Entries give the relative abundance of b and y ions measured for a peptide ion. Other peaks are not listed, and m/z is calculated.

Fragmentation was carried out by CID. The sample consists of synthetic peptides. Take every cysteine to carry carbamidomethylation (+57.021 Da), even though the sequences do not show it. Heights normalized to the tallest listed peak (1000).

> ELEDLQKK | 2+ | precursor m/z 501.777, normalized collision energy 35
BEGIN PEAKS
631.377=1000 = y5,
760.420=977 = y6,
516.350=802 = y4,
380.714=698 = y6++,
437.256=640 = y7++,
372.177=442 = b3,
487.203=267 = b4,
856.441=256 = b7,
403.266=198 = y3,
243.134=174 = b2,
275.208=163 = y2,
316.192=151 = y5++,
728.346=93 = b6,
147.113=70 = y1,
428.724=58 = b7++,
600.288=58 = b5,
873.504=47 = y7,
258.679=23 = y4++
END PEAKS

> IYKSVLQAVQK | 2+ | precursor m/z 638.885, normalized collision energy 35
BEGIN PEAKS
500.811=1000 = y9++,
872.520=990 = y8,
686.420=450 = y6,
785.488=370 = y7,
582.343=320 = y10++,
573.336=280 = y5,
492.282=250 = b4,
1000.615=250 = y9,
445.277=170 = y4,
591.350=130 = b5,
1002.598=120 = b9,
704.434=110 = b6,
1130.657=110 = b10,
277.155=70 = b2,
405.250=70 = b3,
832.493=70 = b7,
275.171=60 = y2,
374.240=60 = y3,
903.530=60 = b8,
452.269=10 = b8++,
565.832=10 = b10++
END PEAKS

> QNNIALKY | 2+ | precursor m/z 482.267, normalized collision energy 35
BEGIN PEAKS
391.730=1000 = b7++,
182.081=880 = y1,
310.176=770 = y2,
494.297=770 = y4,
782.452=770 = b7,
654.357=380 = b6,
423.260=300 = y3,
470.236=120 = b4,
721.424=110 = y6,
541.273=80 = b5,
243.109=70 = b2,
607.381=60 = y5,
357.152=30 = b3,
361.216=30 = y6++,
418.237=20 = y7++,
835.467=20 = y7,
247.652=10 = y4++
END PEAKS

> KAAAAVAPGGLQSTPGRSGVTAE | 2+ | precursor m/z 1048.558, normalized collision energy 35
BEGIN PEAKS
1513.760=1000 = y16,
1584.798=360 = y17,
873.442=290 = y9,
583.356=260 = b7,
974.490=160 = y10,
512.319=130 = b6,
1223.674=130 = b14,
888.989=110 = b20++,
1683.866=90 = y18,
1061.522=70 = y11,
939.513=60 = b21++,
1416.708=60 = y15,
757.384=50 = y16++,
1189.581=50 = y12,
413.251=40 = b5,
907.536=40 = b11,
1359.686=40 = y14,
1754.903=40 = y19,
1035.595=30 = b12,
1122.627=30 = b13,
1302.665=30 = y13,
342.214=20 = b4,
680.409=20 = b8,
719.368=20 = y7,
737.430=20 = b9,
767.428=20 = b17++,
792.902=20 = y17++,
794.452=20 = b10,
810.944=20 = b18++,
984.511=20 = y22++,
1825.940=20 = y20,
776.390=10 = y8,
839.455=10 = b19++,
1533.850=10 = b17
END PEAKS

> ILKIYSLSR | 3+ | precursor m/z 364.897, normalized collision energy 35
BEGIN PEAKS
490.300=1000 = y8++,
433.758=900 = y7++,
262.151=280 = y2,
227.175=250 = b2,
375.235=190 = y3,
462.267=170 = y4,
416.271=100 = b7++,
355.270=90 = b3,
738.414=70 = y6,
718.450=50 = b6,
316.213=40 = b5++,
625.330=40 = y5,
175.119=30 = y1,
188.121=30 = y3++,
231.637=30 = y4++,
313.169=30 = y5++,
631.418=30 = b5,
468.354=20 = b4
END PEAKS

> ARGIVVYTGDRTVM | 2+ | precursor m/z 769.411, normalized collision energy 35
BEGIN PEAKS
1032.547=1000 = b10,
506.276=710 = y4,
1310.677=420 = y12,
594.828=370 = b11++,
694.886=350 = b13++,
942.435=330 = y8,
1041.503=290 = y9,
1140.572=220 = y10,
596.388=190 = b6,
645.352=190 = b12++,
678.324=140 = y6,
759.451=140 = b7,
779.372=130 = y7,
621.302=120 = y5,
733.893=120 = y13++,
917.520=100 = b9,
497.319=90 = b5,
860.499=90 = b8,
471.721=60 = y8++,
1253.656=50 = y11,
228.146=40 = b2,
398.251=40 = b4,
655.842=40 = y12++,
285.167=20 = b3,
516.777=20 = b10++,
430.753=10 = b8++,
459.264=10 = b9++
END PEAKS

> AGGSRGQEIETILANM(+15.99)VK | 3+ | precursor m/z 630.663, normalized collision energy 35
BEGIN PEAKS
691.381=1000 = y6,
578.297=864 = y5,
692.365=750 = b14++,
872.438=705 = b17++,
656.846=648 = b13++,
600.304=625 = b12++,
507.260=364 = y4,
822.904=341 = b16++,
543.762=284 = b11++,
614.300=216 = b7,
852.951=148 = y15++,
749.386=136 = b15++,
804.465=136 = y7,
493.239=114 = b10++,
517.781=114 = y9++,
905.512=114 = y8,
574.323=102 = y10++,
731.385=91 = y13++,
743.343=91 = b8,
429.220=80 = b5,
453.260=80 = y8++,
393.217=68 = y3,
428.717=68 = b9++,
486.242=68 = b6,
856.427=68 = b9,
402.736=57 = y7++,
638.844=57 = y11++,
702.874=57 = y12++,
985.470=57 = b10,
809.435=45 = y14++,
1034.555=45 = y9,
1086.517=45 = b11,
243.625=34 = b6++,
246.181=34 = y2,
346.194=34 = y6++,
881.462=34 = y16++,
215.114=23 = b5++,
372.175=23 = b8++,
909.973=23 = y17++,
254.133=11 = y4++,
1199.601=11 = b12
END PEAKS

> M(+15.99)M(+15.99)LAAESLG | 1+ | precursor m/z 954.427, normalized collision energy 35
BEGIN PEAKS
879.395=1000 = b8,
679.279=370 = b6,
766.311=270 = b7,
479.199=100 = b4,
550.236=90 = b5,
408.162=50 = b3,
660.356=50 = y7,
295.078=30 = b2,
405.198=20 = y4,
807.392=20 = y8
END PEAKS

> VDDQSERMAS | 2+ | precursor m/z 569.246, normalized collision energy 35
BEGIN PEAKS
516.724=1000 = b9++,
961.404=180 = b8,
481.206=170 = b8++,
680.303=150 = y6,
830.364=120 = b7,
923.389=120 = y8,
458.188=110 = b4,
464.229=80 = y4,
593.271=70 = y5,
808.362=50 = y7,
1032.442=50 = b9,
215.103=40 = b2,
330.130=40 = b3,
462.198=40 = y8++,
545.220=40 = b5,
674.263=40 = b6,
415.686=30 = b7++,
177.087=20 = y2,
308.127=20 = y3,
1038.416=20 = y9,
519.711=10 = y9++
END PEAKS

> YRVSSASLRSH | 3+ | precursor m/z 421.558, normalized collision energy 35
BEGIN PEAKS
554.299=1000 = b10++,
599.326=880 = y5,
300.167=690 = y5++,
512.294=640 = y4,
399.210=600 = y3,
510.783=590 = b9++,
593.304=390 = b5,
156.077=380 = y1,
664.341=380 = b6,
335.685=230 = y6++,
506.272=170 = b4,
379.201=160 = y7++,
320.172=130 = b2,
376.190=130 = b7++,
751.373=130 = b7,
243.109=100 = y2,
256.651=100 = y4++,
670.363=100 = y6,
472.251=80 = y9++,
253.640=60 = b4++,
332.674=50 = b6++,
297.156=40 = b5++,
550.302=40 = y10++,
757.395=30 = y7,
200.109=20 = y3++,
432.732=20 = b8++,
864.457=20 = b8
END PEAKS

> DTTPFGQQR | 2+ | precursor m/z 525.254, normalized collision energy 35
BEGIN PEAKS
366.693=1000 = y6++,
732.379=850 = y6,
417.217=610 = y7++,
488.258=130 = y4,
833.426=90 = y7,
318.130=60 = b3,
635.326=60 = y5,
217.082=40 = b2,
303.178=40 = y2,
562.251=30 = b5,
431.236=20 = y3,
747.331=20 = b7,
875.389=20 = b8,
175.119=10 = y1,
467.741=10 = y8++
END PEAKS

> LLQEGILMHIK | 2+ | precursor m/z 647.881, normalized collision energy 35
BEGIN PEAKS
811.486=1000 = y7,
940.528=825 = y8,
534.797=737 = y9++,
641.380=649 = y5,
528.296=614 = y4,
1068.587=579 = y9,
591.339=438 = y10++,
1148.650=368 = b10,
1035.566=298 = b9,
397.256=281 = y3,
767.466=246 = b7,
754.464=211 = y6,
484.277=175 = b4,
898.507=175 = b8,
227.175=140 = b2,
260.197=123 = y2,
541.298=123 = b5,
355.234=105 = b3,
518.286=105 = b9++,
654.382=88 = b6,
574.828=53 = b10++,
406.247=18 = y7++,
470.768=18 = y8++
END PEAKS